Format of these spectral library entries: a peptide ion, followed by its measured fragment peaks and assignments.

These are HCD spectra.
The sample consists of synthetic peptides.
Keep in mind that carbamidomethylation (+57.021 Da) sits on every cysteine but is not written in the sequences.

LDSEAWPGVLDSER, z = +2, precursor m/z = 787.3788
159.0919	6	immonium W
175.1191	4	y1
199.0714	1	internal-SE-H2O
201.0873	1	internal-EA
201.1231	1	a2
203.0664	2	internal-DS
217.0821	4	internal-SE
229.1184	5	b2
254.1501	1	internal-PGV
258.1236	4	internal-AW
270.1084	2	internal-SEA-H2O
288.1191	8	internal-SEA
298.1389	2	b3-H2O
300.1562	1	?
314.0986	3	internal-DSE-H2O
316.1499	3	b3
332.1093	3	internal-DSE
370.1767	2	?
385.1351	4	?
391.1937	10	y3
399.1849	1	?
403.1460	9	internal-DSEA
409.1729	1	?
415.1972	2	?
427.1830	3	b4-H2O
436.7270	3	y8^2+
445.1932	2	b4
446.2033	2	?
471.2102	2	?
474.1979	2	internal-SEAW
482.2625	2	internal-PGVLD
488.2356	2	a5
498.2193	3	b5-H2O
506.2210	3	y4
516.2303	4	b5
529.7686	1	y9^2+
561.2330	1	?
568.2427	1	?
571.2117	1	?
586.2516	2	?
589.2255	2	?
619.3047	6	y5
657.2891	3	?
658.3112	1	?
674.3157	3	a6
684.3016	2	b6-H2O
702.3099	4	b6
718.3755	1	y6
775.3948	8	y7
812.4154	1	?
854.4391	2	y8-H2O
855.4245	3	y8-NH3
872.4473	100	y8
1040.5179	1	y9-H2O
1058.5271	15	y9
1129.5647	8	y10
1258.6062	1	y11
1345.6349	2	y12
Confidence in the match: near certain

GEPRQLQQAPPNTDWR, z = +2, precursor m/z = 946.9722
119.5762	3	?
129.1016	4	?
133.0430	3	?
158.0923	4	y1-NH3
175.1189	13	y1
196.4967	3	?
209.4715	3	?
237.1349	3	?
306.1201	3	?
309.1592	3	?
344.1733	7	y2-NH3
361.1983	100	y2
365.1930	6	?
370.4858	3	?
370.5468	3	?
440.2261	4	b4
478.2799	4	?
525.2354	5	?
557.4668	3	?
606.3363	3	?
642.2931	3	?
659.3371	3	?
664.3359	3	b6-NH3
681.3607	3	b6
728.3405	3	?
754.3124	3	?
788.3747	3	y6
792.3898	3	b7-NH3
794.4698	4	?
819.4379	4	?
822.4589	6	?
825.3854	3	?
845.4369	5	y14-NH3^2+
845.9246	4	?
851.3744	3	?
853.7527	4	?
853.9392	73	y14^2+
868.3975	8	y7-NH3
883.4070	7	?
885.4192	21	y7
907.0300	3	?
922.4122	3	?
924.9659	3	?
929.4462	5	?
937.4897	3	b8
938.4593	11	parent-NH3^2+
956.4636	7	y8
980.5289	10	a9
1008.5273	13	b9
1009.5042	4	?
1038.2505	3	?
1084.5283	4	y9
1212.5543	4	y10
1213.6335	3	?
1325.6534	4	y11
1346.6952	17	?
1372.1848	3	?
1425.1674	3	?
1446.6732	3	?
1460.7618	3	?
1532.7487	43	b14
1695.6674	3	?
1758.9857	3	?
1797.4443	3	?
Confidence in the match: near certain

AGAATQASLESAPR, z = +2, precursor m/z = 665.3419
129.0661	11	b2
155.0817	19	internal-AT-H2O
172.1081	3	a3
173.0922	6	internal-AT
175.1192	4	y1
200.1031	67	b3
212.1029	5	internal-TQ-H2O
226.1186	10	?
230.1135	12	internal-TQ
243.1454	21	a4
255.1451	12	y2-NH3
256.1280	5	internal-SAP
271.1402	21	b4
272.1719	21	y2
283.1402	24	internal-ATQ-H2O
301.1508	15	internal-ATQ
309.1556	6	?
311.1349	6	?
326.1823	5	y3-NH3
327.1657	6	?
328.1641	3	?
343.2089	11	y3
344.1913	5	a5
354.1772	24	b5-H2O
371.2043	4	?
372.1875	14	b5
382.1679	3	?
389.2146	3	?
411.1987	5	?
429.2089	3	?
430.2412	32	y4
464.2266	3	?
465.2079	6	?
470.7465	7	y9-H2O^2+
482.2362	13	b6-H2O
483.2270	4	?
500.2468	6	b6
521.2704	3	y10-H2O^2+
521.7664	3	y10-NH3^2+
530.2735	2	y10^2+
536.2436	3	?
541.2707	3	y5-H2O
548.2763	3	?
553.2742	6	b7-H2O
556.7892	10	y11-H2O^2+
559.2836	28	y5
571.2844	5	b7
583.7923	3	?
592.3054	3	y12-H2O^2+
620.8186	3	y13-H2O^2+
640.3041	3	b8-H2O
647.8250	6	?
656.3365	9	parent-H2O^2+
672.3682	22	y6
759.4000	80	y7
812.4287	4	y8-H2O
830.4372	100	y8
940.4861	5	y9-H2O
941.4711	13	y9-NH3
958.4957	54	y9
1041.5343	3	y10-H2O
1042.5231	3	y10-NH3
1059.5437	52	y10
1130.5793	8	y11
Confidence in the match: near certain

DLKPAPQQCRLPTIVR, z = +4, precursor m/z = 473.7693
115.0869	6	?
120.0809	8	?
129.1024	32	?
136.0757	4	?
141.1022	5	internal-PA-CO
147.1129	6	?
169.0972	4	internal-PA
175.1192	10	y1
201.1234	38	a2
226.1184	7	internal-PQ
229.1180	8	b2
249.1573	4	?
274.1874	6	y2
293.1896	4	y5^2+
297.1926	6	internal-KPA
311.6815	4	b6^2+
320.1953	8	?
339.2026	4	b3-H2O
375.7114	5	b7^2+
387.2713	8	y3
398.2433	4	?
399.7124	9	?
411.2734	4	?
427.7841	4	y7^2+
438.2766	4	?
444.9107	6	?
445.2469	7	?
450.5877	5	?
450.9161	21	?
454.2660	6	b4
456.5911	25	y11^3+
488.3199	8	y4
498.7958	4	y8-H2O^2+
506.9472	6	?
507.2924	9	b5-H2O
507.7977	42	y8^2+
512.6218	5	y13^3+
522.3073	8	?
525.3033	56	b5
543.9686	5	?
549.3182	4	?
549.6446	18	?
555.3195	31	y14^3+
562.8217	16	y9-H2O^2+
563.3173	20	y9-NH3^2+
571.8268	100	y9^2+
585.3726	14	y5
597.8019	4	b10^2+
618.3387	11	?
618.8315	11	?
622.3562	6	b6
626.8528	5	y10-H2O^2+
627.3431	46	y10-NH3^2+
630.3458	5	?
635.8568	30	y10^2+
639.3771	5	?
654.3474	7	b11^2+
666.8655	9	?
675.8733	5	y11-NH3^2+
684.3840	18	y11^2+
701.3689	4	?
750.4136	5	b7
759.9180	6	y13-NH3^2+
768.4283	12	y13^2+
Confidence in the match: near certain